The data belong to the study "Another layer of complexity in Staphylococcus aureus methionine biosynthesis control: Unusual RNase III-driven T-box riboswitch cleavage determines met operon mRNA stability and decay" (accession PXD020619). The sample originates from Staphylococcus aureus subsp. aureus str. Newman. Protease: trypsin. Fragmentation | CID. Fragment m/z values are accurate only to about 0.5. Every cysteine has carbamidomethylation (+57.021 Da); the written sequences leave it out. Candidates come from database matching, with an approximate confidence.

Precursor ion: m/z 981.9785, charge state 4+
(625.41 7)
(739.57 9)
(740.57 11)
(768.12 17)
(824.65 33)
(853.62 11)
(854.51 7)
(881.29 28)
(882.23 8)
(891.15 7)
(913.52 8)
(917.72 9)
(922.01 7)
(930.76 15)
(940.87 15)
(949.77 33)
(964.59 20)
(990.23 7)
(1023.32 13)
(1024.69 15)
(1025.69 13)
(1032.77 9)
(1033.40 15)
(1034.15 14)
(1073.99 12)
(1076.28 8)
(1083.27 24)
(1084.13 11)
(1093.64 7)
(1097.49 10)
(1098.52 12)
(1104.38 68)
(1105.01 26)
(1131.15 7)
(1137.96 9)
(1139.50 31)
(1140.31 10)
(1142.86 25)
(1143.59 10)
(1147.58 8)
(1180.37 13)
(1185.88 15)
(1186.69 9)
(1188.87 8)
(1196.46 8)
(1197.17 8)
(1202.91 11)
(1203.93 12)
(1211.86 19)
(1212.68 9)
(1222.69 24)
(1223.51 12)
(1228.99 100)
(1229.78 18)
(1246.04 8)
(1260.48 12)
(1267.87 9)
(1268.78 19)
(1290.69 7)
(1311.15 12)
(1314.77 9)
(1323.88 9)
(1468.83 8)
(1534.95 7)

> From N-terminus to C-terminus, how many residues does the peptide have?
It has 35 residues.

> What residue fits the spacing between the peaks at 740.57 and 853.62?
The residue mass of leucine or isoleucine (L/I) is 113.08, which matches the gap of 113.05.

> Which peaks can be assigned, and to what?
y5 (625.41), y6 +D (740.57), y7 +L (853.62), y13^2+ (739.57), y14 +G (1534.95), y14^2+ (768.12), y15^2+ +I (824.65), y17^2+ +VI (930.76), y19^2+ +GQ (1023.32), y21^2+ +ET (1137.96), y22^2+ +E (1202.91), y23^2+ +D (1260.48), y24^2+ +T (1311.15), y30^3+ (1104.38), y31^3+ +D (1142.86), y32^3+ +E (1185.88), y33^3+ +E (1228.99), b9 (1097.49), b16^2+ (940.87), b18^2+ +GQ (1033.40), b19^2+ +V (1083.27), b20^2+ +I (1139.50), b21^2+ +I (1196.46), y20^2+ or b19-18^2+ (1073.99), y7 isotope (854.51)

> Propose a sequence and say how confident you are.
LQEEDPTFHAHTDEETGQVIIGGMGELHLDILVDR[Label:13C(6)15N(4)] (0.99)

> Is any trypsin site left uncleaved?
No site was missed.

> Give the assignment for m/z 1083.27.
Peak at m/z 1083.27, assigned b19^2+: the first 19 residues (LQEEDPTFHAHTDEETGQV), charge 2+.

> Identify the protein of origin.
Elongation factor G (fusA, A6QEJ9), residues 430 to 464.